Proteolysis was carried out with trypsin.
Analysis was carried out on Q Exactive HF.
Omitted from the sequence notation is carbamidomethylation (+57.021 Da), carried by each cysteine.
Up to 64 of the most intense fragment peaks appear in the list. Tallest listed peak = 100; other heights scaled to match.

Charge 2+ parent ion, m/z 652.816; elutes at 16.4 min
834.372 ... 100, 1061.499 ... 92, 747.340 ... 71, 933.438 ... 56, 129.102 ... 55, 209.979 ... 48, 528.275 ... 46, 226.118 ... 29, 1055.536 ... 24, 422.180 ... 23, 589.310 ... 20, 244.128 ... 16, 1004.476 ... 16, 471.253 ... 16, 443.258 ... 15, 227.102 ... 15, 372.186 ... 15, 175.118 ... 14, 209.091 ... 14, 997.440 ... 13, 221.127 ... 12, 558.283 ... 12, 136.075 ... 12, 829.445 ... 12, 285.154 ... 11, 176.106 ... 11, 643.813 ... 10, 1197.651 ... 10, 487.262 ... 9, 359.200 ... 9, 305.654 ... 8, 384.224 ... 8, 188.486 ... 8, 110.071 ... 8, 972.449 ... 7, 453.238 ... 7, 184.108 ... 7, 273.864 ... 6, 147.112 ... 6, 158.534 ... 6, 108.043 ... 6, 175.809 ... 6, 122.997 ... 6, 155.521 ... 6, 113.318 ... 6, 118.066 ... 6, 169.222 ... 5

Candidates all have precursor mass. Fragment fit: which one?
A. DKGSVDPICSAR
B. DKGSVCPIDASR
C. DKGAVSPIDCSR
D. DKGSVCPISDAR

DKGAVSPIDCSR, candidate C.

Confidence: firm
Fragment assignments: 175.118 -> y1; 226.118 -> b2-H2O; 227.102 -> b2-NH3; 244.128 -> b2; 372.186 -> b4; 422.180 -> y3; 443.258 -> a5; 453.238 -> b5-H2O; 471.253 -> b5; 558.283 -> b6; 643.813 -> prec-H2O^2; 747.340 -> y6; 834.372 -> y7; 933.438 -> y8; 1004.476 -> y9; 1061.499 -> y10